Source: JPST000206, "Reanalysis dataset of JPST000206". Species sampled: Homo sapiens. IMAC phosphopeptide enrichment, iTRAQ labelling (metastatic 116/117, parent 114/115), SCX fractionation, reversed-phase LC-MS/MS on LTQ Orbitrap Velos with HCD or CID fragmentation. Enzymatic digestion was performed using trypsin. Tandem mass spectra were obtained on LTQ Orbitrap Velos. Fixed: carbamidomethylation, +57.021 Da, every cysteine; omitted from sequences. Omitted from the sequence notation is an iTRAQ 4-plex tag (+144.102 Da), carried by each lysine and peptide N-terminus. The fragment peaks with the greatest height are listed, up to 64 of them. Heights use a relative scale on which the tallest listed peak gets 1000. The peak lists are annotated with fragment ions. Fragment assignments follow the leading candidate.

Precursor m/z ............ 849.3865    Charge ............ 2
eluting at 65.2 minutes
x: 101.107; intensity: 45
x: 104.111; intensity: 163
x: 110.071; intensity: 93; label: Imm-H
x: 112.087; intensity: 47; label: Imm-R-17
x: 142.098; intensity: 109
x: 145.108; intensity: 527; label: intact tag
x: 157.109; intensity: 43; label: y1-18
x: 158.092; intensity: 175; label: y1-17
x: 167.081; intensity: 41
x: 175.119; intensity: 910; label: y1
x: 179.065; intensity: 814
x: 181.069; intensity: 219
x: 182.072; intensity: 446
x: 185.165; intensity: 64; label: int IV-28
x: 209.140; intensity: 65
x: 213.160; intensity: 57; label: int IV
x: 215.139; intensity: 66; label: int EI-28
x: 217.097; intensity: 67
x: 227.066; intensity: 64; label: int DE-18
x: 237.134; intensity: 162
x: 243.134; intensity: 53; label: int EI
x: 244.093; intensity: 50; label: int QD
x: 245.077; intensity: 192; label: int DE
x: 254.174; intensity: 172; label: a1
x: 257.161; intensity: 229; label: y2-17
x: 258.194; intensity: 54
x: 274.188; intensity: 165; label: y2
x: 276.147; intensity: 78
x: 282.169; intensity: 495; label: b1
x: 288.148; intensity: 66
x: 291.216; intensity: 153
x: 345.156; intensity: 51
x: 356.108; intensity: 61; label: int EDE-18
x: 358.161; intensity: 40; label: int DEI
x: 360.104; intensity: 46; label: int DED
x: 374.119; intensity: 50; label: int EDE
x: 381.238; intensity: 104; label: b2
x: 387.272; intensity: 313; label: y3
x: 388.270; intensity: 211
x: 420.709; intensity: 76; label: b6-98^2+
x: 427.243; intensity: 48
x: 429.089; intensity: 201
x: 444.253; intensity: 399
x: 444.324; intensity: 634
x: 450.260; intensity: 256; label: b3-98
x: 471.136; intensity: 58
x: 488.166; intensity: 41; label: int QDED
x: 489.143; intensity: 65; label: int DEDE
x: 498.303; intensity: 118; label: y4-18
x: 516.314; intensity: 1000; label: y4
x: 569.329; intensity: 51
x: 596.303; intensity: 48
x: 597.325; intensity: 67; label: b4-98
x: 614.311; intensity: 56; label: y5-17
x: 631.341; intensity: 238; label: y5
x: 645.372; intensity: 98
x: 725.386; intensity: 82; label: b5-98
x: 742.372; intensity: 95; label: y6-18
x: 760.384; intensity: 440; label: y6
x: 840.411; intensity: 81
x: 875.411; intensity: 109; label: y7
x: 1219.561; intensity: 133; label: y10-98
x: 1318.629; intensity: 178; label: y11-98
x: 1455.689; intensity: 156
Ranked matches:
1) HVS[Phospho]FQDEDEIVR (confidence 99%)
Modifications: phosphorylation on S3
Theoretical neutral mass: 1696.7580 Da
Bonds covered: 9 of 11
From protein: Sprouty-related, EVH1 domain-containing protein 1 (SPRED1, Q7Z699)
Position in protein: 236-247
Neutral mass: 1696.758 Da
Order not shown by the fragments: S3-Q5